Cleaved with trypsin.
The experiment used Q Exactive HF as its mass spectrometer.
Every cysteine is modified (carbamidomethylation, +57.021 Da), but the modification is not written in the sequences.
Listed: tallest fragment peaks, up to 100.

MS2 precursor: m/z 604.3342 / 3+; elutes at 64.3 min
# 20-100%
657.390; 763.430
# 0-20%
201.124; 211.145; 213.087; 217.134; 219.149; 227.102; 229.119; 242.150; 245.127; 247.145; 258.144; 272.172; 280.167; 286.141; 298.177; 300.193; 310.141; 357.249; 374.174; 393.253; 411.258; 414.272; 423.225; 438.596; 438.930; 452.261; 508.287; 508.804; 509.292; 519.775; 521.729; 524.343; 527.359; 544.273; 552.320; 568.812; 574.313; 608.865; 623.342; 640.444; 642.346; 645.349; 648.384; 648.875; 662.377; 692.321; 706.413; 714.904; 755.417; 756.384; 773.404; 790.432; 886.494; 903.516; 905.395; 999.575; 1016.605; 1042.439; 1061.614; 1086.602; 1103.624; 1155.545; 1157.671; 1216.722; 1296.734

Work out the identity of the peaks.
201.124 -> LS internal, 211.145 -> IP internal, 213.087 -> PD internal, 229.119 -> DI internal, 242.150 -> IQ internal, 258.144 -> a3, 272.172 -> y2, 280.167 -> PLS-18 internal, 286.141 -> b3, 298.177 -> PLS internal, 310.141 -> PDP internal, 411.258 -> PLSL internal, 423.225 -> IPDP internal, 452.261 -> y7^2, 508.804 -> y8^2, 509.292 -> y13^3, 524.343 -> PLSLI internal, 552.320 -> y9^2, 574.313 -> y4-17, 608.865 -> y10^2, 623.342 -> PDPLSL internal, 645.349 -> y5-17, 648.384 -> y11-18^2, 648.875 -> y11-17^2, 657.390 -> y11^2, 662.377 -> y5, 714.904 -> y12^2, 763.430 -> y13^2, 773.404 -> y6-17, 790.432 -> y6, 886.494 -> y7-17, 903.516 -> y7, 999.575 -> y8-17, 1016.605 -> y8, 1086.602 -> y9-17, 1103.624 -> y9, 1216.722 -> y10, 1296.734 -> y11-17

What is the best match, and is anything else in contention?
GDIPDPLSLIQAYRPR [0.99]